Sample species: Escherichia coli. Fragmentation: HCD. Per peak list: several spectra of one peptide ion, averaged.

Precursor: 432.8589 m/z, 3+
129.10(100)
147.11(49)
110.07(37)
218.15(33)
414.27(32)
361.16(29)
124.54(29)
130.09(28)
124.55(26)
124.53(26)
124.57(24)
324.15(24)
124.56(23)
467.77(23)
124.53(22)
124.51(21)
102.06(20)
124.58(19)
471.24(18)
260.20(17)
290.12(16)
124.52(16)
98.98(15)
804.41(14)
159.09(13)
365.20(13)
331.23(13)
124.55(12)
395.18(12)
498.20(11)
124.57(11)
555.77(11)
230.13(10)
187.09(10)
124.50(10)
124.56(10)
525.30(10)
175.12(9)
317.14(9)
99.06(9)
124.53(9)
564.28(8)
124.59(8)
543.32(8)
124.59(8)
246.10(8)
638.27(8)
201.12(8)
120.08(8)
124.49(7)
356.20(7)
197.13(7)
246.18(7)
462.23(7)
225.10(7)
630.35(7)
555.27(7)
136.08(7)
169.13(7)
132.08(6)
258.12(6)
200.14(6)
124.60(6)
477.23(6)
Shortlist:
  AWHSSSET[Phospho]IAK - 45%
  AWHSSS[Phospho]ETIAK - 30%
  AWHSS[Phospho]SETIAK - 10%
  AWHS[Phospho]SSETIAK - 10%
Too few site-determining ions to place the modification firmly.
Source protein: Alkyl hydroperoxide reductase C (ahpC, P0AE08)
Fragment assignments, taking the likeliest candidate: {"Imm-E": 102.06, "Imm-H": 110.07, "y1-H2O": 129.10, "y1-NH3": 130.09, "y1": 147.11, "Imm-W": 159.09, "y2-H2O": 200.14, "y2-NH3": 201.12, "y2": 218.15, "a2": 230.13, "b2": 258.12, "y3": 331.23, "b3": 395.18, "y4-H3PO4": 414.27, "y9-H3PO4++": 471.24, "y5-H3PO4": 543.32, "y10-H3PO4++": 564.28, "y6-H3PO4": 630.35, "b6-H2O": 638.27, "y8-H3PO4": 804.41}